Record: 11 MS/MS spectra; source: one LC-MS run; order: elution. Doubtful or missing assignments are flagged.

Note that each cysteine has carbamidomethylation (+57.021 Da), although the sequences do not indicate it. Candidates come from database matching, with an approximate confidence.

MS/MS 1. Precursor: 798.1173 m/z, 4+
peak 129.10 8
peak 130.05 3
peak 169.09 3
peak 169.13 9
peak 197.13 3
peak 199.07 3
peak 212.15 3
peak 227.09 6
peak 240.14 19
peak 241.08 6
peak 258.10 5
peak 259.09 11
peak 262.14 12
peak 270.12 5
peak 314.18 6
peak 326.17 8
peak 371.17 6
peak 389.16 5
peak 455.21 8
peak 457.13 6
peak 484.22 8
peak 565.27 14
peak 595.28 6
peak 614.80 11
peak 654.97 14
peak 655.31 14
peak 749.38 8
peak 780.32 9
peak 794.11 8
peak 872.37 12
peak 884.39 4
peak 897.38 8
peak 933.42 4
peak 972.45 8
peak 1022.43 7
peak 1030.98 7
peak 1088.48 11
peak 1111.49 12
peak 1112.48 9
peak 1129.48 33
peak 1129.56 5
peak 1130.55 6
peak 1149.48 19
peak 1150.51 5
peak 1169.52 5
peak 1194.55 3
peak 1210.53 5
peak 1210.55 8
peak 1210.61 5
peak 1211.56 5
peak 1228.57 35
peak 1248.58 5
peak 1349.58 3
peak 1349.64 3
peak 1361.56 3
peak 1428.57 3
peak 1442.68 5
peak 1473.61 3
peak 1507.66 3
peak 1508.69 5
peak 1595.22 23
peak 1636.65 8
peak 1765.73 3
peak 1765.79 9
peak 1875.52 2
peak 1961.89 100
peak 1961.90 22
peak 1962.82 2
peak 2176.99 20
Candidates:
  EKPEQESSVDVPVEEGTTVKNEEEEEDK (0.90)
Bonds covered: 11 of 27
Fragment matches:
* 129.10 = y1-H2O
* 240.14 = b2-H2O
* 258.10 = internal EQ
* 262.14 = y2
* 371.17 = b6++
* 484.22 = y12+++
* 595.28 = b5-NH3
* 614.80 = b11++
* 897.38 = b8-H2O
* 972.45 = y17-H2O++
* 1030.98 = y18++
* 1088.48 = y19++
* 1111.49 = b10-H2O
* 1112.48 = b10-NH3
* 1129.48 = b10
* 1149.48 = y9
* 1210.55 = b11-H2O
* 1211.56 = b11-NH3
* 1228.57 = b11
* 1248.58 = y10
* 1349.58 = y11
* 1507.66 = y13
* 1595.22 = precursor++
* 1765.79 = y15
* 1961.89 = y17

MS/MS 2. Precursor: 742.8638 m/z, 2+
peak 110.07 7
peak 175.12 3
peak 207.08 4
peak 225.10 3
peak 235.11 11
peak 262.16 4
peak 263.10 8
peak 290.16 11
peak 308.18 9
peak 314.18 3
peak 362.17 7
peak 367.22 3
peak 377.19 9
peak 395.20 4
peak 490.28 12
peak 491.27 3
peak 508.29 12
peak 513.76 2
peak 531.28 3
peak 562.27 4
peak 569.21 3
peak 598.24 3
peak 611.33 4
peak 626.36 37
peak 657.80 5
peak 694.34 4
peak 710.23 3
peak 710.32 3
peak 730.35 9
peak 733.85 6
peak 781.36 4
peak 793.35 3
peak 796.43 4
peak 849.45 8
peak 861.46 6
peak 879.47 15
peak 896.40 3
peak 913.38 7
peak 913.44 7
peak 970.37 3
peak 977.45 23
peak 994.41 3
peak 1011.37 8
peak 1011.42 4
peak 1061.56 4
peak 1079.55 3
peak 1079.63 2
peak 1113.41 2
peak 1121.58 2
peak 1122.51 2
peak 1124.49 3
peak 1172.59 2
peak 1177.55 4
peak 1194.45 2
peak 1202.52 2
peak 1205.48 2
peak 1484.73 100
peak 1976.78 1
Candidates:
  GIHSLPSS[Phospho]PPLGSR (0.95)
Bonds covered: 7 of 13
Fragment matches:
* 110.07 = Imm-H
* 175.12 = y1
* 290.16 = b3-H2O
* 308.18 = b3
* 377.19 = b4-H2O
* 395.20 = b4
* 490.28 = b5-H2O
* 508.29 = b5
* 626.36 = y6
* 657.80 = y12++
* 733.85 = precursor-H2O++
* 793.35 = y7
* 879.47 = y9-H3PO4
* 977.45 = y9
* 1177.55 = y11

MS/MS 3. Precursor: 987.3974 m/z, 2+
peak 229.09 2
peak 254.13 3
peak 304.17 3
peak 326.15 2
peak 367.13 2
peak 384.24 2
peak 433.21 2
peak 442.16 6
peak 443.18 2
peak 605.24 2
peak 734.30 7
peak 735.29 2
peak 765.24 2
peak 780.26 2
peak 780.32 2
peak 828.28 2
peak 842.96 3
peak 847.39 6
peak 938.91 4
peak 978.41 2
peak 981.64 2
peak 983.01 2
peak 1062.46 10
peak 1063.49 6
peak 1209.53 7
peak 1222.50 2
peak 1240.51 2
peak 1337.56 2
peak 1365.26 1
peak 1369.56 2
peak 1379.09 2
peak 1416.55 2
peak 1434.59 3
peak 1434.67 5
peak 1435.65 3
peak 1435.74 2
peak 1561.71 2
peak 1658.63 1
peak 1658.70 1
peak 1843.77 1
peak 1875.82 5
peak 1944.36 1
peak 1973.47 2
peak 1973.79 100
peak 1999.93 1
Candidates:
  NNSGS[Phospho]PQFSQIEGDEER (0.90)
  NNS[Phospho]GSPQFSQIEGDEER (0.05)
These differ only in where the modification sits.
Bonds covered: 8 of 16
Fragment matches under the best match:
* 433.21 = y3
* 734.30 = y6
* 847.39 = y7
* 978.41 = precursor-H2O++
* 1062.46 = y9
* 1209.53 = y10
* 1222.50 = b11-H2O
* 1240.51 = b11
* 1369.56 = b12
* 1434.67 = y12
* 1658.70 = y14

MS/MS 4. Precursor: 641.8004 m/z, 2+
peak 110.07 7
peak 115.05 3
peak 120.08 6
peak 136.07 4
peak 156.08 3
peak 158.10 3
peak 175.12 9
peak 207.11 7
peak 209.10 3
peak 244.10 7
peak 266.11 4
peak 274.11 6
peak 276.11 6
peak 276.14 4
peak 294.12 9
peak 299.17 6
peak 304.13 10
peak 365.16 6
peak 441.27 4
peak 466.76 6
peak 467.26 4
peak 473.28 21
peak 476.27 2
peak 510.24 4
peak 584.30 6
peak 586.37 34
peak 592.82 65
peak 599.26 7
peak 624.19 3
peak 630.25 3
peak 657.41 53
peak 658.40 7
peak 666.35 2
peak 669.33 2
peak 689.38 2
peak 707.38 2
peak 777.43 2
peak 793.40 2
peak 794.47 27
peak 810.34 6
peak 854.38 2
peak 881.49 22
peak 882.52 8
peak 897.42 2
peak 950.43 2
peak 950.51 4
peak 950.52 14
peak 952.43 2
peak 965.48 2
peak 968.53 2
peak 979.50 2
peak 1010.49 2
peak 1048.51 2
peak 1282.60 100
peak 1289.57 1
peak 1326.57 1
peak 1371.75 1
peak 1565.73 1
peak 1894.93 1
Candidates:
  S[Phospho]FSSHALGQLR (0.85)
  SFS[Phospho]SHALGQLR (0.10)
These differ only in where the modification sits.
Bonds covered: 7 of 10
Fragment matches under the best match:
* 110.07 = Imm-H
* 120.08 = Imm-F
* 158.10 = y1-NH3
* 175.12 = y1
* 209.10 = internal HA
* 304.13 = b3-H3PO4
* 473.28 = y4
* 586.37 = y5
* 592.82 = precursor-H3PO4++
* 599.26 = b6-H3PO4
* 657.41 = y6
* 777.43 = y7-NH3
* 794.47 = y7
* 881.49 = y8
* 897.42 = b9-H3PO4
* 950.51 = y9-H2O
* 968.53 = y9
* 1010.49 = b10-H3PO4
* 1282.60 = precursor

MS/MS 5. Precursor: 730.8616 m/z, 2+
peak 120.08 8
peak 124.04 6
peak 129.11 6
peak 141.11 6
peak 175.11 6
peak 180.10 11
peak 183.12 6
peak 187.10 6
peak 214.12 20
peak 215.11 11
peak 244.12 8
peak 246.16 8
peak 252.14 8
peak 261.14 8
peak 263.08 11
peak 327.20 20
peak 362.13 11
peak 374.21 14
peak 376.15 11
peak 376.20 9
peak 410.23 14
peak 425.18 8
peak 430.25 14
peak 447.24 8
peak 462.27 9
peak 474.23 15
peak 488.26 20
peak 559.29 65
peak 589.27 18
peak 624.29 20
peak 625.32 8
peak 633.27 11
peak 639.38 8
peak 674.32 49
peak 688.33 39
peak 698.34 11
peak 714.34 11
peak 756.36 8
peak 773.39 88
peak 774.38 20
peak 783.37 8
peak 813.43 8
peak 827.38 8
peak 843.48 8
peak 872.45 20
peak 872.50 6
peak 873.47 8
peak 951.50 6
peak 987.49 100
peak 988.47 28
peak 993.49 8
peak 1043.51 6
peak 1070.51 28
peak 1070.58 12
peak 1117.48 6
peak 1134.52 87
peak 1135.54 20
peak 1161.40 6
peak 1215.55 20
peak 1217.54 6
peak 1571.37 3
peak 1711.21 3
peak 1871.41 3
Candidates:
  GGVIM[Oxidation]DVVDANQAR (0.99)
Bonds covered: 10 of 13
Fragment matches:
* 214.12 = b3
* 246.16 = y2
* 327.20 = b4
* 374.21 = y3
* 376.15 = internal IM[Oxidation]D
* 474.23 = b5
* 488.26 = y4
* 559.29 = y5
* 589.27 = b6
* 674.32 = y6
* 688.33 = b7
* 756.36 = y7-NH3
* 773.39 = y7
* 872.45 = y8
* 987.49 = y9
* 1117.48 = y10-NH3
* 1134.52 = y10
* 1215.55 = b12

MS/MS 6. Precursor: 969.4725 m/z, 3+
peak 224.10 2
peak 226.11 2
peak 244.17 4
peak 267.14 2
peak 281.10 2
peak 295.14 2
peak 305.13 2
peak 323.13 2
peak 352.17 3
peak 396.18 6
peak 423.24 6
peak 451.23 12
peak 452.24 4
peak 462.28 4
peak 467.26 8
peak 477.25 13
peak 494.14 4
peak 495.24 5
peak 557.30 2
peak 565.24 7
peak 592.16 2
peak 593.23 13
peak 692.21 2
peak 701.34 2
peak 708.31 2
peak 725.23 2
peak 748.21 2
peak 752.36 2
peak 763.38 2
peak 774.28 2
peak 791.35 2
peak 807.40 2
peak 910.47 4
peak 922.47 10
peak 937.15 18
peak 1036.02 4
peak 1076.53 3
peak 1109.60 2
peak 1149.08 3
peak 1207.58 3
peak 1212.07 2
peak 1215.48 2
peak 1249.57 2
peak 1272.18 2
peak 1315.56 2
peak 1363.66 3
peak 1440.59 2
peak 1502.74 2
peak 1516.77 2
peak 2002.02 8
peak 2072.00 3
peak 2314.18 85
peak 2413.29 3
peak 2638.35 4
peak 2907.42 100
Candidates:
  TS[Phospho]PQVPSQPAISNRPQLDTAHDELPK (0.70)
  T[Phospho]SPQVPSQPAISNRPQLDTAHDELPK (0.20)
These differ only in where the modification sits.
Fragment matches under the best match:
* 244.17 = y2
* 396.18 = b4-H3PO4
* 565.24 = a5
* 593.23 = b5
* 807.40 = b8-H3PO4
* 910.47 = y8
* 1036.02 = b20-H3PO4++
* 1149.08 = y21-NH3++
* 1363.66 = y12
* 1502.74 = y13-NH3
* 2002.02 = y18
* 2314.18 = y21
* 2413.29 = y22
* 2638.35 = y24

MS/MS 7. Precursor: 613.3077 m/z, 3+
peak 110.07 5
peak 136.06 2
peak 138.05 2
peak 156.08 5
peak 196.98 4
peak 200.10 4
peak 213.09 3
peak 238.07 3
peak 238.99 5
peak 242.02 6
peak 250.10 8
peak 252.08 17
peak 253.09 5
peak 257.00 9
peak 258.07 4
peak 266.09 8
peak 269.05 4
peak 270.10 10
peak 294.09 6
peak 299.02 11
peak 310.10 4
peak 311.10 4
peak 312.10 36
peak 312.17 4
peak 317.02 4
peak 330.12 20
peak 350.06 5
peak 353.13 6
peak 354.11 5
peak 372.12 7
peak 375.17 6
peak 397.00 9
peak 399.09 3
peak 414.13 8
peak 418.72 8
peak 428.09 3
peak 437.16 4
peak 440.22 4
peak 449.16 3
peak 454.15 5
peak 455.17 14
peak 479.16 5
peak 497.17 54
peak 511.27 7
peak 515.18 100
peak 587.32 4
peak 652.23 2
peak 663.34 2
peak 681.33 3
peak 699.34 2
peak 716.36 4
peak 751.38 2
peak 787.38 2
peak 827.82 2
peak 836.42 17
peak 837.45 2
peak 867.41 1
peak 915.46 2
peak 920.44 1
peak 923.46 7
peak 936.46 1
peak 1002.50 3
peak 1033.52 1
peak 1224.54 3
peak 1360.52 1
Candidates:
  M[Oxidation]VVLQAEQSYLNEAAR (0.60)
Fragment matches:
* 418.72 = y7++
* 587.32 = b5
* 681.33 = y12-H2O++
* 836.42 = y7
* 915.46 = b8
* 923.46 = y8
* 1002.50 = b9
* 1033.52 = y9-H2O

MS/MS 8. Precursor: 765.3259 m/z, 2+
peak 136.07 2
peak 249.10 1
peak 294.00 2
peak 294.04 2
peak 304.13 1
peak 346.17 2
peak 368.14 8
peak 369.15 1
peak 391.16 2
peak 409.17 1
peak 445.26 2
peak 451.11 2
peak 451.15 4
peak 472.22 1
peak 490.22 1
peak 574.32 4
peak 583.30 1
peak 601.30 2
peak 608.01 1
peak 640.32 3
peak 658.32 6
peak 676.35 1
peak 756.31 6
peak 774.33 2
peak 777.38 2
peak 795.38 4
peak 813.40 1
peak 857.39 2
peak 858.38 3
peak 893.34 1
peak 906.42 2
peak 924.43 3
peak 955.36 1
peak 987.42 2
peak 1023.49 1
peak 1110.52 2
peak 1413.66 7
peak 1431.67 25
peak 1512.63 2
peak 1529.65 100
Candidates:
  GTYSVEHGSS[Phospho]VNGR (0.55)
  GTYSVEHGS[Phospho]SVNGR (0.40)
These differ only in where the modification sits.
Fragment matches under the best match:
* 136.07 = Imm-Y
* 304.13 = b3-H2O
* 391.16 = b4-H2O
* 409.17 = b4
* 445.26 = y4
* 601.30 = y6-H3PO4
* 658.32 = y7-H3PO4
* 756.31 = y7
* 774.33 = b7
* 795.38 = y8-H3PO4
* 924.43 = y9-H3PO4
* 987.42 = b10-H3PO4
* 1023.49 = y10-H3PO4
* 1110.52 = y11-H3PO4

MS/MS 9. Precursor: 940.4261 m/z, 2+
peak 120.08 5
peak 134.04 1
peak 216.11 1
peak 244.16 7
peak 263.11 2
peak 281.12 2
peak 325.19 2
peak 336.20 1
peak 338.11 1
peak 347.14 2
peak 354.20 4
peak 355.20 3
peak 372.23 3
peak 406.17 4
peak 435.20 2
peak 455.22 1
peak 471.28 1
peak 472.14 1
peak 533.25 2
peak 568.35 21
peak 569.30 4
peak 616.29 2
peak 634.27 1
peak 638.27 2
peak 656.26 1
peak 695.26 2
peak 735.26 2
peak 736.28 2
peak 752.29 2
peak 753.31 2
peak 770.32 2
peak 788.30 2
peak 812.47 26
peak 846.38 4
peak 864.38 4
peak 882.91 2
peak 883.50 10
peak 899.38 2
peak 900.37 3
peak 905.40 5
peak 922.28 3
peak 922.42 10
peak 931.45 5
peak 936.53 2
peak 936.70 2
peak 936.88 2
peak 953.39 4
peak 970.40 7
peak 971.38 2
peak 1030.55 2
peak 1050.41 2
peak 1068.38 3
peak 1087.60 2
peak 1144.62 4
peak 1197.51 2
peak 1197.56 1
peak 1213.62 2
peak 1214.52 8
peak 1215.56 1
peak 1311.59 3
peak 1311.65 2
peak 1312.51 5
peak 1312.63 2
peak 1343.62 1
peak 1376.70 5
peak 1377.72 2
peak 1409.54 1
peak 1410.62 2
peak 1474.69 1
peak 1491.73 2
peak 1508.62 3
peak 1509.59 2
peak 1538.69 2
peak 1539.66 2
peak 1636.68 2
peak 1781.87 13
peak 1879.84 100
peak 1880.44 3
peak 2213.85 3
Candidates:
  SGFNYS[Phospho]GGFAPFPVQPK (0.99)
Bonds covered: 10 of 16
Fragment matches:
* 120.08 = Imm-F
* 244.16 = y2
* 325.19 = internal PVQ
* 355.20 = y3-NH3
* 372.23 = y3
* 406.17 = b4
* 471.28 = y4
* 568.35 = y5
* 752.29 = b8-H3PO4
* 812.47 = y7
* 883.50 = y8
* 899.38 = b9-H3PO4
* 970.40 = b10-H3PO4
* 1068.38 = b10
* 1087.60 = y10
* 1144.62 = y11
* 1213.62 = y12-H3PO4
* 1214.52 = b12-H3PO4
* 1311.59 = y12
* 1312.51 = b12
* 1376.70 = y13-H3PO4
* 1409.54 = b13
* 1474.69 = y13
* 1508.62 = b14
* 1538.69 = b15-H3PO4
* 1636.68 = b15
* 1879.84 = precursor

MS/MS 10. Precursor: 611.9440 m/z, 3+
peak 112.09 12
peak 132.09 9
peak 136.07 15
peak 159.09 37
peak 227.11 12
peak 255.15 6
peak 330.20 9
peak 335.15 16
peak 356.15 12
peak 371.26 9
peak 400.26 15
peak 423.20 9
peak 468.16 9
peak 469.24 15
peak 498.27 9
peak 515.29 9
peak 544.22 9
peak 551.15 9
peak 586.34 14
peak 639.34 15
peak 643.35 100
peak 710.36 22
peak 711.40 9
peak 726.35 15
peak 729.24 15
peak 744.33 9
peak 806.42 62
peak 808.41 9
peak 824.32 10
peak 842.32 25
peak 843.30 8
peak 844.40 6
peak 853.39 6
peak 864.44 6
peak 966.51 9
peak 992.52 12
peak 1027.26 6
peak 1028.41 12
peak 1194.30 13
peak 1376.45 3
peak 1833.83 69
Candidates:
  KS[Phospho]SGSDSIWYGADRPK (0.65)
  KSS[Phospho]GSDSIWYGADRPK (0.30)
These differ only in where the modification sits.
Fragment matches under the best match:
* 136.07 = Imm-Y
* 159.09 = Imm-W
* 400.26 = y3
* 498.27 = y4-NH3
* 515.29 = y4
* 586.34 = y5
* 643.35 = y6
* 726.35 = y13++
* 729.24 = b7
* 806.42 = y7
* 824.32 = b8-H2O
* 842.32 = b8
* 1028.41 = b9

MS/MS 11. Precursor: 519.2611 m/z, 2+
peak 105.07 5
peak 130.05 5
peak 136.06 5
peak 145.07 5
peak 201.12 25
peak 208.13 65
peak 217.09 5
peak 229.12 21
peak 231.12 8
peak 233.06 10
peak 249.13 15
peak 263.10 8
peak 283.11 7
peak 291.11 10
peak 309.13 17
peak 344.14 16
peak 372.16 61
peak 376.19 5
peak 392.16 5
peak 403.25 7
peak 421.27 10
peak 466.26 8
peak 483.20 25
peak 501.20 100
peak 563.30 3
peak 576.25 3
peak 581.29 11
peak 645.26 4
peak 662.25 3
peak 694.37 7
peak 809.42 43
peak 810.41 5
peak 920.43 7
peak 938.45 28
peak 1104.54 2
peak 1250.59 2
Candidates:
  VEDIDFATK (0.99)
Bonds covered: 5 of 8
Fragment matches:
* 201.12 = a2
* 229.12 = b2
* 344.14 = b3
* 376.19 = internal IDF
* 466.26 = y4
* 581.29 = y5
* 694.37 = y6
* 809.42 = y7
* 920.43 = y8-H2O
* 938.45 = y8

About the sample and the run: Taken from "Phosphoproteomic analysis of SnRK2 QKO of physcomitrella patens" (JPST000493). The sample: organism: Physcomitrella patens. Protease: trypsin. The instrument used was TripleTOF 5600.